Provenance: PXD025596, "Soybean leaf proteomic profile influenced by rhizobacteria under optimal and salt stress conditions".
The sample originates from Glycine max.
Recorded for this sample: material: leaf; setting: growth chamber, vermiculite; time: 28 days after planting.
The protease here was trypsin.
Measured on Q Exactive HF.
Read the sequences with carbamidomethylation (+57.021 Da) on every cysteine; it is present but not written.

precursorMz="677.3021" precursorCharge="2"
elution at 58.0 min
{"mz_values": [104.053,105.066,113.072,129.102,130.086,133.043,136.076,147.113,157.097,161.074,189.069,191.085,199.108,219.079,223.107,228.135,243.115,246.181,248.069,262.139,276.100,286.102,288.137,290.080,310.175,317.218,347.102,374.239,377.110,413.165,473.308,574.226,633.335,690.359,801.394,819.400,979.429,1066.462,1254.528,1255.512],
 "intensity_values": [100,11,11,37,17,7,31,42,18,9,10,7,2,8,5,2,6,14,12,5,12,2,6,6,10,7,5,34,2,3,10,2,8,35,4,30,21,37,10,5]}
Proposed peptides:
- VGMSCEGCVGAVK, 99%
Modifications: only the fixed ones; Precursor mass error: +0.7 ppm; Cleavages seen: 12 of 12; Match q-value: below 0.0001; Order taken from the database: none
Fragment annotation:
m/z 104.053: immonium M
m/z 129.102: a2
m/z 130.086: y1-NH3
m/z 133.043: immonium C(cam)
m/z 147.113: y1
m/z 157.097: b2
m/z 161.074: internal GM-CO
m/z 189.069: internal GM
m/z 191.085: internal MS-CO
m/z 219.079: internal MS
m/z 228.135: internal VGA
m/z 246.181: y2
m/z 248.069: internal SC
m/z 276.100: internal GMS
m/z 288.137: b3
m/z 290.080: internal CE
m/z 317.218: y3
m/z 347.102: internal CEG
m/z 374.239: y4
m/z 377.110: internal SCE
m/z 473.308: y5
m/z 633.335: y6
m/z 690.359: y7
m/z 801.394: y8-H2O
m/z 819.400: y8
m/z 979.429: y9
m/z 1066.462: y10
m/z 1254.528: y12